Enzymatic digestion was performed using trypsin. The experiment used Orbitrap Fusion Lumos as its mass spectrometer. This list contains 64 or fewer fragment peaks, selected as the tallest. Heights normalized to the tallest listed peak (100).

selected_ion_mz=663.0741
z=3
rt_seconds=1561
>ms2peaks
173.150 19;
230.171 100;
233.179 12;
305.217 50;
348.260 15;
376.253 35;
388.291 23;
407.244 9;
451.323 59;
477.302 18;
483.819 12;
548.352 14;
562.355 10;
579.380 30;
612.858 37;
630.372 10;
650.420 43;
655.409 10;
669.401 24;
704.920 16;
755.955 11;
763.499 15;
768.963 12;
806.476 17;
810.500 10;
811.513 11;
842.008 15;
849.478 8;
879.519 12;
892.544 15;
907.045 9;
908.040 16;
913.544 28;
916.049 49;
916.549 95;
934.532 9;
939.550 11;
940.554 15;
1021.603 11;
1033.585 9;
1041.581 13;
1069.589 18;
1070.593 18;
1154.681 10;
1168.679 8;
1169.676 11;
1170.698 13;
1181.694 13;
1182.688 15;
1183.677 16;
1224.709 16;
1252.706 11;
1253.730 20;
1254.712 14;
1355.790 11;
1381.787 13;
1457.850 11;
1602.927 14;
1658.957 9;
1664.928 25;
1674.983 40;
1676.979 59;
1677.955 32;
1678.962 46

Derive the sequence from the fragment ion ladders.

With m/z 663.0741 and charge 3+, the precursor has a neutral mass of 1986.200 Da.

y ladder, read from the C-terminal end, beginning with water plus a proton (19.018):
y1 451.323: +432.305 = K(+304.21)
y2 579.380: +128.057 = Q
y3 650.420: +71.040 = A
y4 763.499: +113.079 = L/I
y5 892.544: +129.045 = E
y6 1021.603: +129.059 = E
From the final y ion to the full peptide (MH+): 965.60 = residues not identified by this step

b ladder as read from the N-terminus, with a proton (1.007) as the base:
b1 376.253: +375.246 = A with the terminal +304.21
b2 477.302: +101.049 = T
b 1224.709: +747.407 = residues not identified by this step

b 477.302 plus y 1021.603 differs from the neutral mass plus two protons by 489.31 = tentatively G + K(+304.21), order unknown

From these steps alone: [TMTpro]-AT{489.31}EELAQK[TMTpro]. I and L are not distinguished.

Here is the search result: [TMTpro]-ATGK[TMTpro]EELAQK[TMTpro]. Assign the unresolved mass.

GK[TMTpro] accounts for the 489.31 gap (calc. 489.324).
The peptide's calculated mass is 1986.193 Da.

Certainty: 0.99
Fragment matches: 451.32 is y1 +K[TMTpro]; 579.38 is y2 +Q; 650.42 is y3 +A; 763.50 is y4 +L; 892.54 is y5 +E; 1021.60 is y6 +E; 755.96 is y8^2+ +GK[TMTpro]; 806.48 is y9^2+ +T; 376.25 is b1 +[TMTpro]-A; 477.30 is b2 +T; 483.82 is b4^2+ +GK[TMTpro]; 1224.71 is b6 +EE; 612.86 is b6^2+; 669.40 is b7^2+ +L; 704.92 is b8^2+ +A; 562.36 is y2-NH3; 348.26 is a1; 305.22 is cleaved tag